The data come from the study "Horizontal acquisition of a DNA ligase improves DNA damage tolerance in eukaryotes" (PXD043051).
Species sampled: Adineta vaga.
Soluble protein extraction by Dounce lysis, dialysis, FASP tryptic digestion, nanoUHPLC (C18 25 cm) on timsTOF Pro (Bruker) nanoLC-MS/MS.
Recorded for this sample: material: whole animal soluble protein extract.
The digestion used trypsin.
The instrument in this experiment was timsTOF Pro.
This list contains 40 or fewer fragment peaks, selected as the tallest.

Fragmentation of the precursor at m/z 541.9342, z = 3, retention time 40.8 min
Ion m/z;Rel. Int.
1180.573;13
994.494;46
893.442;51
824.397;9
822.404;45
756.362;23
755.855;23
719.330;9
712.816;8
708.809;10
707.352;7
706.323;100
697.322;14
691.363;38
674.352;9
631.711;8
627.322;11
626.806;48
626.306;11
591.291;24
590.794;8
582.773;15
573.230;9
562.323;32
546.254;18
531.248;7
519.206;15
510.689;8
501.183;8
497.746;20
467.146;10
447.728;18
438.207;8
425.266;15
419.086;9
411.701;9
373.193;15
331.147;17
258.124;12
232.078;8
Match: IVC[Carbamidomethyl]AWTAMEHIHR (prob. 0.99)
Elemental formula: C71H110N22O18S2
Calculated mass: 1622.7810 Da
Precursor error: -0.1 ppm
Explained intensity: 66%
Observed mass: 1622.781 Da
Fragment ions: {"425.266": "y3", "562.323": "y4", "691.363": "y5", "822.404": "y6", "411.701": "y6(2+)", "893.442": "y7", "994.494": "y8", "497.746": "y8(2+)", "1180.573": "y9", "590.794": "y9(2+)", "626.306": "y10(2+)", "706.323": "y11(2+)", "755.855": "y12(2+)", "373.193": "b3", "697.322": "y11-H2O(2+)", "258.124": "int(AW)", "331.147": "int(VC[Carbamidomethyl]A)", "519.206": "int(C[Carbamidomethyl]AWT)", "756.362": "y12(2+) isotope"}